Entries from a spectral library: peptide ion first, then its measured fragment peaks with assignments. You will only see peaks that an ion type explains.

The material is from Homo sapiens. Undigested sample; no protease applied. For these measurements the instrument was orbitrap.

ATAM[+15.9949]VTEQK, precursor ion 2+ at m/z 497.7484
74.0608 178 <Imm-T> | 84.0815 182 <Imm-K-NH3> | 129.1028 433 <y1-H2O> | 145.0976 946 <a2> | 147.1132 329 <y1> | 155.0820 582 <b2-H2O> |
173.0926 697 <b2> | 219.0802 287 <int. AM[+15.9949]> | 226.1188 400 <b3-H2O> | 244.1293 111 <b3> | 257.1617 148 <y2-H2O> | 258.1449 284 <y2-NH3> |
275.1718 310 <y2> | 386.2044 162 <y3-H2O> | 404.2139 128 <y3> | 411.7061 131 <y7^2> | 505.2620 618 <y4> | 604.3311 990 <y5> |
687.3695 357 <y6-CH4SO> | 751.3657 927 <y6> | 758.4026 1000 <y7-CH4SO> | 822.4037 739 <y7> | 859.4497 137 <y8-CH4SO>
Chance of being right: 99%

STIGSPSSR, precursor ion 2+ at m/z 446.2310
74.0612 13 <Imm-T> | 86.0971 615 <Imm-L/I> | 112.0874 14 <Imm-R-NH3> | 145.0615 11 <int. GS> | 161.0923 165 <a2> | 171.0772 59 <b2-H2O> |
171.1129 43 <int. IG> | 175.1199 41 <y1> | 187.1447 58 <int. TI-CO> | 189.0872 200 <b2> | 197.1294 21 <int. TI-H2O> | 215.1382 20 <int. TI> |
223.6214 24 <y4^2> | 284.1607 97 <b3-H2O> | 349.1832 13 <y3> | 352.1907 16 <y7^2> | 428.2203 20 <b5-H2O> | 429.2130 34 <y4-NH3> |
515.2552 136 <y5-H2O> | 533.2693 194 <y5> | 572.2800 70 <y6-H2O> | 590.2916 1000 <y6> | 685.3649 63 <y7-H2O> | 703.3761 367 <y7>
Chance of being right: 99%

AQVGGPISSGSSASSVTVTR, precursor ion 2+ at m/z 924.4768
155.0815 25 <int. GP> | 175.1189 30 <y1> | 183.0771 60 <b2-NH3> | 200.1033 278 <b2> | 212.1030 39 <int. GGP> | 268.1649 25 <int. GPI> |
276.1668 58 <y2> | 325.1872 33 <int. GGPI> | 413.2158 31 <b5> | 476.2835 95 <y4> | 595.3533 33 <a7> | 606.3235 27 <b7-NH3> |
623.3527 49 <b7> | 662.3850 52 <y6> | 746.8849 44 <y16^2> | 749.4149 91 <y7> | 820.4530 86 <y8> | 907.4829 129 <y9> |
994.5165 125 <y10> | 1051.5388 395 <y11> | 1138.5725 575 <y12> | 1207.5977 44 <y13-H2O> | 1225.6016 1000 <y13> | 1338.6953 81 <y14> |
1417.7281 50 <y15-H2O> | 1435.7413 648 <y15> | 1492.7653 214 <y16> | 1549.7849 520 <y17> | 1648.8479 308 <y18>
Chance of being right: 99%